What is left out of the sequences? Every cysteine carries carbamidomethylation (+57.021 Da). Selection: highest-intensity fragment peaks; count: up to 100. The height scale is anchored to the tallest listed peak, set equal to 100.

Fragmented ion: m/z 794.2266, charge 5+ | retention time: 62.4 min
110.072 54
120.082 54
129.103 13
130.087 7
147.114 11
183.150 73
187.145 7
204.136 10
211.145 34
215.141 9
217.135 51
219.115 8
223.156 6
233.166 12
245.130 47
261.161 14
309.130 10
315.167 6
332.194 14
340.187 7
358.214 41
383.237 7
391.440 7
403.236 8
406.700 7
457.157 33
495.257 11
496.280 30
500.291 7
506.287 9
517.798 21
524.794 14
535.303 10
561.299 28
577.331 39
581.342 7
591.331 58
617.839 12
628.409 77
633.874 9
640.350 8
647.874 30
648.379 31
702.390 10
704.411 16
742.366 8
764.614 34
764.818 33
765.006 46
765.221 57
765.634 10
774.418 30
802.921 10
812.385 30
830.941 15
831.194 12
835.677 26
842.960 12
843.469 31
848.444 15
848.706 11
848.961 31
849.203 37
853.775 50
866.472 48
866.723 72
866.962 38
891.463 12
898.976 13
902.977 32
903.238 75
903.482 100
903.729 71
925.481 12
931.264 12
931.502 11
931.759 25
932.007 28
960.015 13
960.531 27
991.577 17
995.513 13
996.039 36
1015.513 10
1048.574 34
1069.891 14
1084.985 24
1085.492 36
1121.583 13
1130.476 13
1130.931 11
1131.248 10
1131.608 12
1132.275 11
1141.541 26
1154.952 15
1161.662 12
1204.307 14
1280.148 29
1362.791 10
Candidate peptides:
1. FPIFAALLGNHILPDEDLASFHWSLLGPEHPLASLK with an M+1 precursor (80%)
2. FPIFAALLGN[+0.9840]HILPDEDLASFHWSLLGPEHPLASLK (10%)
The 1 Da shift has two readings: isotope or deamidation.
Species: Homo sapiens
Measured neutral mass: 3966.097 Da (M+1 peak)
Explained peaks for the first candidate: y1+ (147.114); y6+ (628.409); y7++ (383.237); y9+ (991.577); y9++ (496.280); y10+ (1048.574); y10++ (524.794); y11+ (1161.662); y11++ (581.342); y14++ (774.418); y15++ (842.960); y17++ (960.015); y17+++ (640.350); y18++ (995.513); y23++ (1280.148); y23+++ (853.775); y24+++ (891.463); y31+++ (1130.931); y35^5 (764.614); b2+ (245.130); b3+ (358.214); b11++ (591.331); b12++ (647.874); b13++ (704.411); y1-H2O+ (129.103); y1-NH3+ (130.087); b16-NH3++ (866.472); a2+ (217.135); int GNH (309.130); int IFAA (403.236); int PDED (457.157); int WSLL (500.291); H immonium (110.072); F immonium (120.082); b12++ isotope (648.379); y35^5 isotope (764.818); y15++ isotope (843.469)

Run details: Sample origin: Homo sapiens. The protease here was trypsin. Fragmented using HCD.